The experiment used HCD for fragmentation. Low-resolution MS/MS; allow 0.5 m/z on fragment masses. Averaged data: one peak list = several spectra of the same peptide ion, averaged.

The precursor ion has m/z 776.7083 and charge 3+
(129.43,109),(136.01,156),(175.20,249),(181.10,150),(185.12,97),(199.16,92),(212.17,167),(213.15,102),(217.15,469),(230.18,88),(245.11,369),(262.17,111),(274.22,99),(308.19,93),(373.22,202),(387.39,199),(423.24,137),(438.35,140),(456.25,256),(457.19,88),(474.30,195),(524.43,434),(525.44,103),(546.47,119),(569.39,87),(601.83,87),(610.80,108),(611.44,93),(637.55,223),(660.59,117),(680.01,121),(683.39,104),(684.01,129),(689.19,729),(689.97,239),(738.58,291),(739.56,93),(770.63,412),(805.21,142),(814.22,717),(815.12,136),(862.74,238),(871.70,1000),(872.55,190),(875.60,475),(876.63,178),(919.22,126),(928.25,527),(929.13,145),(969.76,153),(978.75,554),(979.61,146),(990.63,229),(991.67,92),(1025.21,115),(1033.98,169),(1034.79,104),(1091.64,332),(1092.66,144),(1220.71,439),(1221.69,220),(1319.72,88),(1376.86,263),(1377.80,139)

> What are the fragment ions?
immonium Y = 136.01; y1 = 175.20; a2 = 217.15; b2 = 245.11; y2 = 274.22; b3 = 373.22; y3 = 387.39; y7++ = 438.35; b4-H2O = 456.25; b4 = 474.30; y4 = 524.43; y4 isotope = 525.44; b5-H2O = 569.39; y5 = 637.55; y11++ = 660.59; y12++ = 689.19; y6 = 738.58; y6 isotope = 739.56; y13++ = 770.63; y14++ = 814.22; y15++ = 871.70; y7 = 875.60; y7 isotope = 876.63; y16-H2O++ = 919.22; y16++ = 928.25; y17-H2O++ = 969.76; y17++ = 978.75; y8 = 990.63; y8 isotope = 991.67; y9 = 1091.64; y9 isotope = 1092.66; y10 = 1220.71; y10 isotope = 1221.69; y11 = 1319.72; y12 = 1376.86; y12 isotope = 1377.80

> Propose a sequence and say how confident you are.
DEQTLDSYGVETDHTIHLVR, probability 99%

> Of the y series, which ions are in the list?
y1, y2, y3, y4, y5, y6, y7, y8, y9, y10, y11, y12, y13, y14, y15, y16 and y17.

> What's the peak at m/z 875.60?
The peak at m/z 875.60 belongs to y7, i.e. the last 7 residues (HTIHLVR), charge 1+.

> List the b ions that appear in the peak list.
b2, b3 and b4.

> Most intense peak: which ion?
At m/z 871.70: y15++, corresponding to the last 15 residues (DSYGVETDHTIHLVR), charge 2+.